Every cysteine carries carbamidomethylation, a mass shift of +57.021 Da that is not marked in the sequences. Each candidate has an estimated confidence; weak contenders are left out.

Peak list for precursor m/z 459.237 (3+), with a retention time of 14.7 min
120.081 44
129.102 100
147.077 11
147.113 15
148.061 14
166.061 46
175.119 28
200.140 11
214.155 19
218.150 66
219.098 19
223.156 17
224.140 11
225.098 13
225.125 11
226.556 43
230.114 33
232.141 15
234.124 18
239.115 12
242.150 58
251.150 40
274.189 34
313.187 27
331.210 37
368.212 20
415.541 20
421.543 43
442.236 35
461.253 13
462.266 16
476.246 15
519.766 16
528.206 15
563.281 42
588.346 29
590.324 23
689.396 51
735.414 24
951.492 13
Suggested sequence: IHSSSEFKEVGR (99%)
Chemical formula: C59H94N18O20
Calculated mass: 1374.6892 Da
Cleavages seen: 9 of 11
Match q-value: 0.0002
Protein match: Phosphoglycerate mutase-like protein (FOMPIDRAFT_1133438, S8DQI7)
Observed mass: 1374.689 Da
Fragment assignments:
120.08: F immonium
175.12: y1
223.16: a2
232.14: y2
251.15: b2
331.21: y3
368.21: y6 2+
421.54: y11 3+
476.25: y8 2+
519.77: y9 2+
563.28: y10 2+
588.35: y5
735.41: y6
951.49: y8

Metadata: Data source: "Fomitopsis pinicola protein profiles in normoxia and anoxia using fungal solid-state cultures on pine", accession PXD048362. This sample is of Fomitopsis pinicola origin. Proteins were subjected to digestion with trypsin. Which instrument? Orbitrap Exploris 480.